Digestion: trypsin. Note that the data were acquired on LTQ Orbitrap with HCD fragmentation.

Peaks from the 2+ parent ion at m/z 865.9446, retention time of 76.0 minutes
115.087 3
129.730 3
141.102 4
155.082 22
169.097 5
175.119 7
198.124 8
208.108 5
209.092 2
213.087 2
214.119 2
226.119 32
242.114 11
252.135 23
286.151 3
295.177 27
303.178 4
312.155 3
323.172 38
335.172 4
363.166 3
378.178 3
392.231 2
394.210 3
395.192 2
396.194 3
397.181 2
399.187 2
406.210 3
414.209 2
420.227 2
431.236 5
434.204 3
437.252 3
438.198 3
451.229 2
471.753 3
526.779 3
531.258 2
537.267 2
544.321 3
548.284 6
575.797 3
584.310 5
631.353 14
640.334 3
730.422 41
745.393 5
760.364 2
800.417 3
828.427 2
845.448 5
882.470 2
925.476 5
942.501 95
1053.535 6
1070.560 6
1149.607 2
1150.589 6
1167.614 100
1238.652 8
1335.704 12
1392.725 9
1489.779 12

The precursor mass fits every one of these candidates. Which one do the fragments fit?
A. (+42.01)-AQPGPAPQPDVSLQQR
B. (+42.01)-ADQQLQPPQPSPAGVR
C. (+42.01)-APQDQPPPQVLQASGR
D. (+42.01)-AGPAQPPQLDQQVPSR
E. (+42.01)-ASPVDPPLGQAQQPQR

The peptide is (+42.01)-AQPGPAPQPDVSLQQR (A). For the b and y ions, the match counts are 18 for A, 1 for B, 4 for C, 7 for D and 2 for E.

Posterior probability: 0.99
Peak assignments: y10 = 1167.614; y8 = 942.501; y6 = 730.422; internal PQP = 323.172; internal QP = 226.119; internal PGP = 252.135; internal PG = 155.082; y5 = 631.353; y14 = 1489.779; y12 = 1335.704; b2 = 242.114; y13 = 1392.725; y11 = 1238.652; internal QP-CO = 198.124; y1 = 175.119; internal PGPAPQ = 548.284; y9-NH3 = 1053.535; y10-NH3 = 1150.589; y9 = 1070.560; y8-NH3 = 925.476; y14^2+ = 745.393; y7 = 845.448; internal PA = 169.097; y3 = 431.236; y10^2+ = 584.310; internal PA-CO = 141.102; y2 = 303.178; y9-H2O^2+ = 526.779; y4 = 544.321; internal PDV = 312.155; y10-NH3^2+ = 575.797; y15-H2O^2+ = 800.417; b4-H2O = 378.178; y2-NH3 = 286.151; y8^2+ = 471.753; internal PQPD = 438.198; internal PDVSLQ = 640.334; internal PAPQ = 394.210; internal PQPDV = 537.267; y10-H2O = 1149.607; internal PD = 213.087; y3-NH3 = 414.209; y7-NH3 = 828.427; a2 = 214.119; internal PDVS = 399.187; internal PGPAP = 420.227